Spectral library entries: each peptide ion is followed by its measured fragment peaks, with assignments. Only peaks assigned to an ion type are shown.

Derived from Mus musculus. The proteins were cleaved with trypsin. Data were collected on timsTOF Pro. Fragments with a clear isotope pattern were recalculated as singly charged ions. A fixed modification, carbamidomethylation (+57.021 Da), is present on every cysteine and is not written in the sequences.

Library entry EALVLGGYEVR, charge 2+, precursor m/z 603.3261
201.086 = 21 <b(2)>, 274.182 = 35 <y(2)>, 314.165 = 76 <b(3)>, 391.194 = 20 <int LGGY>
403.229 = 18 <y(3)>, 413.234 = 35 <b(4)>, 623.311 = 172 <y(5)>, 663.307 = 42 <y(6)-NH3>
680.333 = 743 <y(6)>, 793.417 = 1000 <y(7)>, 892.485 = 462 <y(8)>
Assignment confidence: 99%